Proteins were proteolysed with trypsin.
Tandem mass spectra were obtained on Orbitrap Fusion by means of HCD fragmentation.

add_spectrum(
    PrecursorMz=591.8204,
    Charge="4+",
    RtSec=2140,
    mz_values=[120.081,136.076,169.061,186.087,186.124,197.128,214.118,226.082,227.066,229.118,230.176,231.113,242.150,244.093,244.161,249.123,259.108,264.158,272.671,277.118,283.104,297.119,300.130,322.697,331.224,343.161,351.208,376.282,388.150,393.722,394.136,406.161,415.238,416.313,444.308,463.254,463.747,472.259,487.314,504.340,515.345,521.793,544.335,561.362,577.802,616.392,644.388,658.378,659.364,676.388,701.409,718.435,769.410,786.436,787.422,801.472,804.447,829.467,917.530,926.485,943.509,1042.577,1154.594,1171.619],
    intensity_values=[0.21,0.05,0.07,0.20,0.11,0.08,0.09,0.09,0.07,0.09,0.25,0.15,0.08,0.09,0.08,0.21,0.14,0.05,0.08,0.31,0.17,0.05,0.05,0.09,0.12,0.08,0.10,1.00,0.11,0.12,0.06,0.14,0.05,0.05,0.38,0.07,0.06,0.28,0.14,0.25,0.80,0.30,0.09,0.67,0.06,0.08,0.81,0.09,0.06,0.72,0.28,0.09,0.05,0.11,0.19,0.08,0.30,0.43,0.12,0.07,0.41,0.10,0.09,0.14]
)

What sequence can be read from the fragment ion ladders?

The precursor ion at m/z 591.8204 carries charge 4+, so its neutral mass is 2363.252 Da.

The y series goes from the C-terminus, and its starting value is water plus a proton (19.018):
y1 376.282: +357.264 = K(+229.16)
y2 504.340: +128.058 = Q
y3 561.362: +57.022 = G
y4 676.388: +115.026 = D
y5 804.447: +128.059 = Q
y6 917.530: +113.083 = L/I
From the last y ion up to MH+: 1446.73 = unidentified residues

Reading from the N-terminal end, the b series starts at a proton (1.007):
b1 331.224: +330.217 = T with the terminal +229.16
b2 444.308: +113.084 = L/I
b3 515.345: +71.037 = A
b4 644.388: +129.043 = E
b5 701.409: +57.021 = G
b6 829.467: +128.058 = Q
b7 943.509: +114.042 = N
b8 1042.577: +99.068 = V
b9 1171.619: +129.042 = E

b 1171.619 plus y 917.530 differs from the neutral mass plus two protons by 276.12 = a gap that could be E + F

That gives (+229.16)-TLAEGQNVE[gap 276.12]LQDGQK(+229.16); these steps do not settle the rest. L is written for L/I.

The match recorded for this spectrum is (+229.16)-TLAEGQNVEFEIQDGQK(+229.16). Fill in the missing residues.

276.12 Da is FE, whose residues add up to 276.111.
Whole peptide: calculated 2363.237 Da, measured 2363.252.

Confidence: 99%
Peak annotations: 376.282 y1, 644.388 b4, 515.345 b3, 676.388 y4, 561.362 y3, 829.467 b6, 943.509 b7, 444.308 b2, 277.118 int(EF), 804.447 y5, 701.409 b5, 504.340 y2, 120.081 imm(F), 249.123 int(EF-CO), 186.087 int(GQ), 787.422 y5-NH3, 487.314 y2-NH3, 406.161 int(EFE), 1171.619 b9, 259.108 int(EF-H2O), 331.224 b1, 393.722 y5-H2O^2+, 917.530 y6, 388.150 int(EFE-H2O), 786.436 y5-H2O, 186.124 int(NV-CO), 1042.577 b8, 544.335 y3-NH3, 214.118 int(NV), 1154.594 b9-NH3, 229.118 int(VE), 244.093 int(QD), 658.378 y4-H2O, 244.161 y2-NH3^2+, 343.161 int(NVE), 616.392 a4, 801.472 a6, 272.671 y3-NH3^2+, 242.150 int(IQ), 926.485 b7-NH3, 659.364 y4-NH3, 300.130 int(GQN), 416.313 a2